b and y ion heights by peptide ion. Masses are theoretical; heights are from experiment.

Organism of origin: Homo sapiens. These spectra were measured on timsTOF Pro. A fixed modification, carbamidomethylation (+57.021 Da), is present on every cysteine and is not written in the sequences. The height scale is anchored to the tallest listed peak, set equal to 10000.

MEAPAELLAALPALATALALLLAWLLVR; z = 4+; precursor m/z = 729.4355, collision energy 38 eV
1462.797/1587 b15
1351.882/1747 y12
1167.761/4128 y10
1110.586/1747 b11
983.640/1587 y8
926.465/10000 b9
870.556/7460 y7
855.428/8098 b8
757.472/8572 y6
742.344/6033 b7
686.435/1587 y5
629.260/1905 b6
500.355/1905 y4
429.180/6670 b4
387.271/8256 y3
379.240/1747 y6(2+)
261.090/3970 b2

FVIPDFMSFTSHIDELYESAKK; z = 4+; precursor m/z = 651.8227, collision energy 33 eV
1520.759/508 y13
1419.711/1066 y12
1332.679/1066 y11
1195.620/2588 y10
1123.028/2335 y19(2+)
1084.517/1218 b9
1082.536/660 y9
1074.501/3857 y18(2+)
1016.988/2539 y17(2+)
967.509/1117 y8
943.454/1168 y16(2+)
877.933/1675 y15(2+)
838.467/508 y7
834.417/1117 y14(2+)
761.874/3909 b13(2+)
760.883/1726 y13(2+)
725.383/1371 y6
710.359/3604 y12(2+)
666.843/4214 y11(2+)
598.314/2488 y10(2+)
572.308/1421 b5
562.320/10000 y5
433.277/2842 y4
363.195/3806 y6(2+)
360.228/3857 b3
346.245/2437 y3
275.208/2690 y2
247.144/5938 b2

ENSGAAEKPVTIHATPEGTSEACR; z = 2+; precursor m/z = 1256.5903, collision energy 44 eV
1178.511/10000 y11
1107.474/6431 y10
1006.426/5479 y9
983.479/9761 b10
787.358/5479 b8
659.263/9287 b7
622.261/6191 y5

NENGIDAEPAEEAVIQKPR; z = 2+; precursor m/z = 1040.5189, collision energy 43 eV
1552.797/3750 y14
1237.690/5415 y11
1069.600/2778 y9
843.348/8613 b8
811.515/5137 y7
740.478/3333 y6
714.305/9585 b7
643.268/3333 b6
641.409/4167 y5
528.241/7915 b5
415.157/10000 b4
400.267/4861 y3

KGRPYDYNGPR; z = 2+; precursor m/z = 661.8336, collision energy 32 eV
1148.548/3508 b10
994.474/7896 b8
981.442/4385 y8
884.390/4561 y7
721.326/7017 y6
717.368/10000 b6
606.299/9121 y5
443.236/4385 y4
342.225/5615 b3
329.193/5615 y3

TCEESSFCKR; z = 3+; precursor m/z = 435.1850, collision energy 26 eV
913.420/10000 y7
784.377/7344 y6
697.345/3086 y5
610.313/7344 y4
601.750/2654 y9(2+)
521.735/2161 y8(2+)
520.171/2900 b4
463.245/9443 y3
457.213/2839 y7(2+)
392.692/8394 y6(2+)
391.128/2346 b3
349.176/3025 y5(2+)
305.660/7593 y4(2+)
303.214/3147 y2
262.086/3086 b2